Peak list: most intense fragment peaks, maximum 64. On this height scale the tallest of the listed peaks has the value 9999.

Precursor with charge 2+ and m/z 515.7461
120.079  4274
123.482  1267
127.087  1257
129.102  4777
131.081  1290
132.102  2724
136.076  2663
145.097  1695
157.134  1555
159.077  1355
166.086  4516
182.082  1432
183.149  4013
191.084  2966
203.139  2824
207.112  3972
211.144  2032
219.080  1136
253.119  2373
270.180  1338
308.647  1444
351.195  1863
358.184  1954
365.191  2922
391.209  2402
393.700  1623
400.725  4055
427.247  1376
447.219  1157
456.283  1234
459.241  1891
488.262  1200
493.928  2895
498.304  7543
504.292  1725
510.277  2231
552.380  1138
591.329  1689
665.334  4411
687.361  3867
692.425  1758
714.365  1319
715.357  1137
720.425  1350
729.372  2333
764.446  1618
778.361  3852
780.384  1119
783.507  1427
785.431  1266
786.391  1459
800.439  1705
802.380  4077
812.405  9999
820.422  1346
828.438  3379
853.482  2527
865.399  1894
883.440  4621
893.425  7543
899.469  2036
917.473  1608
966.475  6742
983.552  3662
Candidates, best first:
1. M(+15.99)AFNRAASF (0.99)
PTMs: oxidation on M1 | Calculated monoisotopic mass: 1029.4702 Da | Cleavages seen: 5 of 8 | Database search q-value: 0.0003 | Protein match: Protein timeless homolog (TIMELESS, Q9UNS1) | Protein positions: 386-394 | Measured neutral mass: 1029.478 Da | Stretches of unproven order: N4-A7
Explained peaks: y1 166.09, y2 253.12, y6 665.33, y7 812.41, y8 883.44, b2 219.08, b7 778.36, b8 865.40, b7-64 714.37, a2 191.08, Imm-F 120.08

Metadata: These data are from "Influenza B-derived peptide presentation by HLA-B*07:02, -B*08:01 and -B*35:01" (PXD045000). In terms of species, the sample is from Homo sapiens. Sample conditions: strain: C1R.B*35:01; material: B-lymphoblastoid cells; genotype: transfected with HLA-B*35:01; treatment: uninfected; extract: HLA class I peptides immunopurified with W6/32 antibody; fraction: pool 8. Enzyme: none (no digestion step). The instrument was Q Exactive.